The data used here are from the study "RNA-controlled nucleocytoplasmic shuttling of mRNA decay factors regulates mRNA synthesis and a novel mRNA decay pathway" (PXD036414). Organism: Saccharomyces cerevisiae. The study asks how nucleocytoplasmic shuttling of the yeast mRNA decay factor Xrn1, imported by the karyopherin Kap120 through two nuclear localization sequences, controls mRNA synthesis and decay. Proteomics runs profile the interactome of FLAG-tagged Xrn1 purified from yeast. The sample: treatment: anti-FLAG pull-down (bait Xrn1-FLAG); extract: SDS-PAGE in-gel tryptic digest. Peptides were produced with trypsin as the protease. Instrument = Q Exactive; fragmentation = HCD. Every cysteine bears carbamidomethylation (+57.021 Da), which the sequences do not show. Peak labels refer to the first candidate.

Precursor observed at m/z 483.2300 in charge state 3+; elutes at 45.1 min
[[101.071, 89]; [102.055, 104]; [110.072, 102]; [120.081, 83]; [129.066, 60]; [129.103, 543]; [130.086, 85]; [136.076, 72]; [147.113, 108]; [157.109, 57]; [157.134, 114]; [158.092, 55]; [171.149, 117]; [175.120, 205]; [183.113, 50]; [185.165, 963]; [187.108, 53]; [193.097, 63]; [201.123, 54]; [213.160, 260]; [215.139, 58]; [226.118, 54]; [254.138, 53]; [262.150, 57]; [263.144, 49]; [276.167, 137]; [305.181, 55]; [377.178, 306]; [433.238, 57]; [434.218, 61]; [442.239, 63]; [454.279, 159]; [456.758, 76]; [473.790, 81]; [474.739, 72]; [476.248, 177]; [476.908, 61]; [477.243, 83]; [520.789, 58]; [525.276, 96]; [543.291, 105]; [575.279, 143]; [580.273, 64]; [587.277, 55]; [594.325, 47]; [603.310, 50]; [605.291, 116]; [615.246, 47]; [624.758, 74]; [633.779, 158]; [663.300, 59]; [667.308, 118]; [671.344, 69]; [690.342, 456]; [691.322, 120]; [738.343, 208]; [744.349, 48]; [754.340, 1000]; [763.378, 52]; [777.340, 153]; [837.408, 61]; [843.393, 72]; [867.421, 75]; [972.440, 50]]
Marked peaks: 101.071 imm Q, 102.055 imm E, 157.109 y(1)-18, 158.092 y(1)-17, 175.120 y(1), 263.144 b(5)-18^2, 377.178 y(3), 442.239 b(4), 476.248 y(4), 525.276 b(5)-18, 543.291 b(5), 587.277 y(5)-18, 605.291 y(5), 671.344 b(6), 777.340 y(7), 843.393 b(8), 972.440 b(9)
Sequence: RPSTTQGDEVSDR (very high)
Chemical formula: C56H94N20O25
Monoisotopic mass: 1446.6699 Da
Mass error: -1.2 ppm
Matched intensity: 22%
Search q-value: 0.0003
Source protein: 25S rRNA (cytosine(2870)-C(5))-methyltransferase (NOP2, P40991)